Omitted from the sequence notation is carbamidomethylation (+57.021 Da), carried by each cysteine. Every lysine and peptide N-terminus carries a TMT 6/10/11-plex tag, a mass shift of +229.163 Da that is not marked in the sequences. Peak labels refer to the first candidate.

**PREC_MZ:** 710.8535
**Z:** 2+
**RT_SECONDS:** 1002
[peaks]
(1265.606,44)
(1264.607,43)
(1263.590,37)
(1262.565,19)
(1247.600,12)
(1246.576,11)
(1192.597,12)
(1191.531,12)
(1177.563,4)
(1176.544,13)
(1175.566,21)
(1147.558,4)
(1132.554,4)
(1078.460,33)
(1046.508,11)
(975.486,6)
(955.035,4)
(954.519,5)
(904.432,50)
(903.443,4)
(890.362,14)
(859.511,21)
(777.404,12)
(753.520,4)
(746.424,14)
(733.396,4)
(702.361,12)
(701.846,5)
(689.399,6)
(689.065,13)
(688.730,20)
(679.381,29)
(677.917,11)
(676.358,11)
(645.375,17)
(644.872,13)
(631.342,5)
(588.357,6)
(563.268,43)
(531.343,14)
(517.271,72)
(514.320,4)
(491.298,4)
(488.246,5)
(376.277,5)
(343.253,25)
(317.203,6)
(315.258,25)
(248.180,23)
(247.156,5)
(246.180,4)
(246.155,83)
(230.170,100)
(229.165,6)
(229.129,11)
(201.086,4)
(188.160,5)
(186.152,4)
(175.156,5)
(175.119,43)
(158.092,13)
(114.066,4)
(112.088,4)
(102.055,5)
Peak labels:
175.119 y1
246.155 y2
517.271 y5
1078.460 y10
343.253 b1
514.320 b3
904.432 b6
975.486 b7
1046.508 b8
1175.566 b9
1246.576 b10
158.092 y1-NH3
229.129 y2-NH3
890.362 y8-NH3
315.258 a1
1147.558 a9
701.846 precursor-H2O++
102.055 immonium E
112.088 immonium R-NH3
230.170 tag ion
Match: IGNW[Dioxidation]GDAAEAR 85%
Modifications: dioxidation on W4 | Backbone bonds with an ion: 7 of 10 | From protein: Inorganic pyrophosphatase (ppa, A0A222ESJ2) | Position in protein: 153-163 | Protein's organism: Qipengyuania flava | Neutral mass: 1419.692 Da

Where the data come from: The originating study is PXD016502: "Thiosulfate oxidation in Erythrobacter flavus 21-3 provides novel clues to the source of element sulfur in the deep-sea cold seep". This sample is of Qipengyuania flava origin. Sample details: strain: 21-3; genome: CP032228; material: cells; genotype: wild type; medium: 2216E marine broth in artificial seawater. Cleaved with trypsin. Spectra were recorded on Q Exactive Plus using HCD fragmentation.